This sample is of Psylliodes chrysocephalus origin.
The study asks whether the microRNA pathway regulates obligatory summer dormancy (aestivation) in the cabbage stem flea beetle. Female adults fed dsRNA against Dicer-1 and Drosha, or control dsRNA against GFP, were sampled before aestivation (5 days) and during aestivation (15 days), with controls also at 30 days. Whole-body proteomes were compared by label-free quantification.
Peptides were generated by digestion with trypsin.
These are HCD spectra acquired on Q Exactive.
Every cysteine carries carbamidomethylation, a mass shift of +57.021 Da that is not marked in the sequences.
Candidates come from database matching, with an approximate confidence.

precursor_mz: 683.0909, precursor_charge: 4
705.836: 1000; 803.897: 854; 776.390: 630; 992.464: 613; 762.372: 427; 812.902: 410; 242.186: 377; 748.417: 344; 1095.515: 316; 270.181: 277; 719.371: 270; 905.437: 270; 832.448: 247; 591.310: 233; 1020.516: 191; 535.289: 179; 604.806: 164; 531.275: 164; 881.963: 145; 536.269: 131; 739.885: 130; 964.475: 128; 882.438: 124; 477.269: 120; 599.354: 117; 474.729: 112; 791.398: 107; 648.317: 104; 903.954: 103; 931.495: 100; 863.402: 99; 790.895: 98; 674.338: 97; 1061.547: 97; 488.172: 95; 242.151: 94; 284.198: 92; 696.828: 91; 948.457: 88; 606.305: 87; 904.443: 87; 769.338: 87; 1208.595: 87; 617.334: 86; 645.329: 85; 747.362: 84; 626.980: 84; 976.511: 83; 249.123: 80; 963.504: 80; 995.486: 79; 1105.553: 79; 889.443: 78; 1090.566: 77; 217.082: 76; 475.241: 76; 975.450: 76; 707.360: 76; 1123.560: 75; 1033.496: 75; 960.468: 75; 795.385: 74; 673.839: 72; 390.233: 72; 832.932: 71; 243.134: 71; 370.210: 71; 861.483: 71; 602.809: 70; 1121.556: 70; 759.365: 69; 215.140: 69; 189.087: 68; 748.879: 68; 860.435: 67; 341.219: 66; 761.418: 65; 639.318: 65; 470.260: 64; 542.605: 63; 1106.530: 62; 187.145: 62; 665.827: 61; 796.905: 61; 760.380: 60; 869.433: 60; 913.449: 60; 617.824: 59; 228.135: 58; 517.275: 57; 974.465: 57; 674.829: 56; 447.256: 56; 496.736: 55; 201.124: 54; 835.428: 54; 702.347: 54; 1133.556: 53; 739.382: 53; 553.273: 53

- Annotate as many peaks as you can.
  390.23	y4
477.27	y5 +S
591.31	y6 +N
719.37	y7 +Q
776.39	y8 +G
905.44	y9 +E
992.46	y10 +S
496.74	y10++
1105.55	y11 +I
553.27	y11++
948.46	b8
474.73	b8++
1061.55	b9 +I
531.28	b9++
1208.60	b10 +F
604.81	b10++
648.32	b11++ +S
705.84	b12++ +D
762.37	b13++ +L
812.90	b14++ +T
869.43	b15++ +I
702.35	y7-NH3
759.37	y8-NH3
974.47	y10-H2O
975.45	y10-NH3
882.44	y17-H2O++
639.32	b11-H2O++
696.83	b12-H2O++
803.90	b14-H2O++
860.44	b15-H2O++
903.95	b16-H2O++
904.44	b16-NH3++
187.15	internal-LT-CO
189.09	internal-SE-CO
201.12	internal-IS
215.14	internal-LT
217.08	internal-SE
243.13	internal-EI

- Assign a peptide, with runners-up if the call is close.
  IGEERPHEIFSDLTISEGQNSGSVK (0.99)

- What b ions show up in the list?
  b8, b9, b10, b11, b12, b13, b14 and b15.

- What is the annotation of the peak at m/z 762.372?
  The ion at m/z 762.372 is b13++, corresponding to the first 13 residues (IGEERPHEIFSDL), charge 2+.

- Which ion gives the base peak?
  The ion at m/z 705.836 is b12++, corresponding to the first 12 residues (IGEERPHEIFSD), charge 2+.

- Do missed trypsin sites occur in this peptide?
  Zero.